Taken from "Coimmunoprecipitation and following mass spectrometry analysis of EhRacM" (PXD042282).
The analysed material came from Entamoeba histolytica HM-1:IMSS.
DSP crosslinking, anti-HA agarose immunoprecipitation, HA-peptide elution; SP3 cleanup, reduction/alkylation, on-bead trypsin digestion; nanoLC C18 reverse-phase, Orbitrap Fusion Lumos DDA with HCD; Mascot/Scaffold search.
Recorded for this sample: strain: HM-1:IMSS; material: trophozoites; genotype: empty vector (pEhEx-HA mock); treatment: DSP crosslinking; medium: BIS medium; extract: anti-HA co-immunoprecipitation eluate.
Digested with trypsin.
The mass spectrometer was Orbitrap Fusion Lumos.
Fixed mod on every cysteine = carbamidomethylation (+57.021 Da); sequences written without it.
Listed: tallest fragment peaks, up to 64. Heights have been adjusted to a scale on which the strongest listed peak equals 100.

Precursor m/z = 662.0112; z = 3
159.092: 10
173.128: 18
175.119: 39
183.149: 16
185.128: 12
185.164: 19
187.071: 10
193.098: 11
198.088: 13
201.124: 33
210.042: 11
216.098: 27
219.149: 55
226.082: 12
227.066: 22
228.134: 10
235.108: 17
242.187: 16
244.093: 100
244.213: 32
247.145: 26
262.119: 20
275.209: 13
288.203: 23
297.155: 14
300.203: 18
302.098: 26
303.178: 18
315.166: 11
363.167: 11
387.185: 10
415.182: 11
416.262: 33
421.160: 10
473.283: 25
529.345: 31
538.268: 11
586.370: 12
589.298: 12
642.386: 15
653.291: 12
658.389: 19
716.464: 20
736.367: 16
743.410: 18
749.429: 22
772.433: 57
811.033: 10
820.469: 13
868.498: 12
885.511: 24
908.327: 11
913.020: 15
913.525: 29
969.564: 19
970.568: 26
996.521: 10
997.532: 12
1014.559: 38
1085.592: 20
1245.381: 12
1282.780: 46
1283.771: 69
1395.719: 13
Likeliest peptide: FVADGVFYAELNELLQR [0.99]
Mods: none
Formula: C92H138N22O27
Theoretical neutral mass: 1983.0102 Da
Error: +0.8 ppm
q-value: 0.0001
Neutral mass: 1983.012 Da
Residues whose order the peaks leave open: F1-V2, A3-V6
Peaks accounted for: int(ADG) (244.093), y6 (772.433), a2 (219.149), y1 (175.119), y8 (1014.559), y3 (416.262), y4 (529.345), b2 (247.145), y7 (885.511), y9 (1085.592), y5 (658.389), y2 (303.178), b7 (736.367), y11 (1395.719), y7-NH3 (868.498), b6 (589.298), y8-NH3 (997.532)